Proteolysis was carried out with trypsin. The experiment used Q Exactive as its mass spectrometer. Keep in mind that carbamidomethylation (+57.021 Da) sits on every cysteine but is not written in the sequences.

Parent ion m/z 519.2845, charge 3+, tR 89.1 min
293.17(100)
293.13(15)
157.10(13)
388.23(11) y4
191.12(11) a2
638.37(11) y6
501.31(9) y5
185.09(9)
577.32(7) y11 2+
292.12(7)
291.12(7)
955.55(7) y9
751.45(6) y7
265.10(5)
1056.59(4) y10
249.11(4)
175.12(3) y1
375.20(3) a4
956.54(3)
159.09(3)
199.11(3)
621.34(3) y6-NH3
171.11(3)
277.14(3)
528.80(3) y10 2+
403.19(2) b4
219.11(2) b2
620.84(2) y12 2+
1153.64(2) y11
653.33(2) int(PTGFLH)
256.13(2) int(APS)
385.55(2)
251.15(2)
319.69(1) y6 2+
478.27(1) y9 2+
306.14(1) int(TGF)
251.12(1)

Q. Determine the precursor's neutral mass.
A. The neutral mass is 1554.832 Da, from (m/z − 1.00728) × 3.

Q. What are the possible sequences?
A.
- FAPSPTGFLHIGGVR, probability 99%

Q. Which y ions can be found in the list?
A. y1, y4, y5, y6, y7, y9, y10, y11 and y12.

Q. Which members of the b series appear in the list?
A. b2 and b4.

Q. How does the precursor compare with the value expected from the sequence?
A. The computed m/z is 519.2842; the error is therefore +0.6 ppm.